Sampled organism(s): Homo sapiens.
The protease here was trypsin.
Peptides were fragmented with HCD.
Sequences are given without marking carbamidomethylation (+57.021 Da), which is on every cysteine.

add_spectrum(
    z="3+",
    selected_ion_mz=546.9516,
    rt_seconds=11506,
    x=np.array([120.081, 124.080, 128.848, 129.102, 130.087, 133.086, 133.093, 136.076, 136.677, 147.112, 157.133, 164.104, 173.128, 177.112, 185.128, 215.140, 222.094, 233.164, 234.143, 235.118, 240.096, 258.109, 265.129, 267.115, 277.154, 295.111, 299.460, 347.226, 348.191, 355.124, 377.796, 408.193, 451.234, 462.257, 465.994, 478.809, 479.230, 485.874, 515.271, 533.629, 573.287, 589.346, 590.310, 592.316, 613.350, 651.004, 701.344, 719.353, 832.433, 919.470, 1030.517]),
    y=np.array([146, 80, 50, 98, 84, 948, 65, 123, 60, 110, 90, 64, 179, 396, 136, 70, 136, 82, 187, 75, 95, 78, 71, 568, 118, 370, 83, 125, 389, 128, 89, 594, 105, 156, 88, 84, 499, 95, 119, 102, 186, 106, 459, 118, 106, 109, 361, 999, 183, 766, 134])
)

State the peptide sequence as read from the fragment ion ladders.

Precursor m/z 546.9516, charge 3+, neutral mass 1637.833 Da.

y series (read from the C-terminus; start 19.018, water plus a proton):
y1 147.112: +128.094 = K
y2 234.143: +87.031 = S
y3 347.226: +113.083 = L/I
y4 462.257: +115.031 = D
y5 590.310: +128.053 = Q
y6 719.353: +129.043 = E
y7 832.433: +113.080 = L/I
y8 919.470: +87.037 = S
Last y ion to MH+: 719.37 = an open gap

b series, read from the N-terminus, beginning at a proton (1.007):
b2 295.111: +294.104 = possibly F + M(+15.99), or M + Y
b3 408.193: +113.082 = L/I
b4 479.230: +71.037 = A
b5 592.316: +113.086 = L/I

Given the precursor mass, the b ion at 592.316 and the y ion at 919.470 break bonds that are 128.06 apart: Q

Putting the steps together: (294.104 Da)LALQSLEQDLSK. This is not a full sequence. Any L could be I.

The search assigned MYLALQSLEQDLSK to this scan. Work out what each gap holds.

- MY: calculated 294.104, observed 294.104
Whole peptide: calculated 1637.833 Da, measured 1637.833.

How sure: high
Interpreted peaks: 147.112 y1, 234.143 y2, 347.226 y3, 462.257 y4, 590.310 y5, 719.353 y6, 832.433 y7, 919.470 y8, 295.111 b2, 408.193 b3, 479.230 b4, 592.316 b5, 129.102 y1-H2O, 130.087 y1-NH3, 573.287 y5-NH3, 701.344 y6-H2O, 451.234 y8-H2O^2+, 267.115 a2, 157.133 int(LA-CO), 185.128 int(LA), 240.096 int(EQ-H2O), 258.109 int(EQ), 277.154 int(YL), 348.191 int(YLA), 136.076 Y immonium